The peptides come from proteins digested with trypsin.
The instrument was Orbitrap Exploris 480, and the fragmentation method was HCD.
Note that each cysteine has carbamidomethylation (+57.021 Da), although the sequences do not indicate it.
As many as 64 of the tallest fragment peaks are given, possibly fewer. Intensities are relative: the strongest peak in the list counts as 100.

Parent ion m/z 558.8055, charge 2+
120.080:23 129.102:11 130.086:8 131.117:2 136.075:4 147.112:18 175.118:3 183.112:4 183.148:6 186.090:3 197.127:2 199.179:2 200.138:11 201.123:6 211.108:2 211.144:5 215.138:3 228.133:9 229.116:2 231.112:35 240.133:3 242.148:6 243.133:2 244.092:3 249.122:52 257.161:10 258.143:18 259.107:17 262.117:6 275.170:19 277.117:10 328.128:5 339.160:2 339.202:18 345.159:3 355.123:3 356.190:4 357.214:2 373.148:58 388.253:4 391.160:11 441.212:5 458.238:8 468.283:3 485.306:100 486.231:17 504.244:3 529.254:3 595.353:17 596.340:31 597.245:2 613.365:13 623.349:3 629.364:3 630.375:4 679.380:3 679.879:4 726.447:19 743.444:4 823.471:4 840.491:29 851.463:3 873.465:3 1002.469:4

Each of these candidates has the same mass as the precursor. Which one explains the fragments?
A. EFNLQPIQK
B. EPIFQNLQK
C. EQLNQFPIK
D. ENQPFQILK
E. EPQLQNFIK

A, i.e. EFNLQPIQK.

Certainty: confident
Peak assignments:
147.112,y1
275.170,y2
388.253,y3
485.306,y4
613.365,y5
726.447,y6
840.491,y7
277.117,b2
391.160,b3
504.244,b4
129.102,y1-H2O
130.086,y1-NH3
257.161,y2-H2O
258.143,y2-NH3
468.283,y4-NH3
596.340,y5-NH3
823.471,y7-NH3
259.107,b2-H2O
373.148,b3-H2O
486.231,b4-H2O
249.122,a2
183.148,int(PI-CO)
200.138,int(NL-CO)
211.144,int(PI)
228.133,int(NL)
242.148,int(LQ)
262.117,int(FN)
339.202,int(LQP)
356.190,int(NLQ)
120.080,imm(F)